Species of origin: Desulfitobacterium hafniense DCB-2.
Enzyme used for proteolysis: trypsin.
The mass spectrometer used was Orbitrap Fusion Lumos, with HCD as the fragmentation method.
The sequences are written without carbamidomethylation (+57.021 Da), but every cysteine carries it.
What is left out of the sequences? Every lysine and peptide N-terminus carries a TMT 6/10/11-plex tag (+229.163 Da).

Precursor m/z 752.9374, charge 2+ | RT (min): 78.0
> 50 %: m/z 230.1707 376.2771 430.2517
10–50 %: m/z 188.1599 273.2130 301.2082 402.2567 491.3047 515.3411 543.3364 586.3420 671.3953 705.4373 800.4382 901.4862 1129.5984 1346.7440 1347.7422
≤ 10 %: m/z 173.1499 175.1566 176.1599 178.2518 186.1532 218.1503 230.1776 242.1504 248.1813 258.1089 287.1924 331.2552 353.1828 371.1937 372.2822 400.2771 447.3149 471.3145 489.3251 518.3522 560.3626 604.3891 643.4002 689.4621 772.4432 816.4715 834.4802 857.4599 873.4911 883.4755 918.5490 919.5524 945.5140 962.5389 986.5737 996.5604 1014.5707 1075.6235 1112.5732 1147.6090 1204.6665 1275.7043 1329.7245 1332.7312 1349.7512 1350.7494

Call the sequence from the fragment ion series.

The precursor is at m/z 752.9374, its charge is 2+, and its neutral mass is 1503.860 Da.

For the y series, read from the C-terminus and start from water plus a proton (19.018):
y1 376.2771: +357.2593 = K(+229.16)
y2 491.3047: +115.0276 = D
y3 604.3891: +113.0844 = L/I
y4 705.4373: +101.0482 = T
y5 834.4802: +129.0429 = E
y6 962.5389: +128.0587 = Q
y7 1075.6235: +113.0846 = L/I
y8 1204.6665: +129.0430 = E
Last y ion to MH+: 300.20 = A with the terminal +229.16

The b ions, taken from the N-terminus, build up from a proton (1.007):
b1 301.2082: +300.2009 = A with the terminal +229.16
b2 430.2517: +129.0435 = E
b3 543.3364: +113.0847 = L/I
b4 671.3953: +128.0589 = Q
b5 800.4382: +129.0429 = E
b6 901.4862: +101.0480 = T
b7 1014.5707: +113.0845 = L/I
b8 1129.5984: +115.0277 = D
What remains between the final b ion and the whole peptide (MH+, less water)? 357.26 = K(+229.16)

This spectrum was matched to AELQETLDK, which has a computed mass of 1503.855 Da. These steps cannot tell L from I.

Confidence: 0.99
Explained peaks: 230.1707 = tag ion; 430.2517 = b(2); 376.2771 = y(1); 671.3953 = b(4); 800.4382 = b(5); 543.3364 = b(3); 301.2082 = b(1); 402.2567 = a(2); 273.2130 = a(1); 1129.5984 = b(8); 491.3047 = y(2); 901.4862 = b(6); 705.4373 = y(4); 515.3411 = a(3); 772.4432 = a(5); 643.4002 = a(4); 604.3891 = y(3); 834.4802 = y(5); 962.5389 = y(6); 1075.6235 = y(7); 883.4755 = b(6)-H2O; 1014.5707 = b(7); 945.5140 = y(6)-NH3; 1204.6665 = y(8); 873.4911 = a(6); 242.1504 = int(LQ); 258.1089 = int(QE); 353.1828 = int(ELQ-H2O); 816.4715 = y(5)-H2O; 371.1937 = int(ELQ); 1112.5732 = b(8)-NH3; 986.5737 = a(7); 996.5604 = b(7)-H2O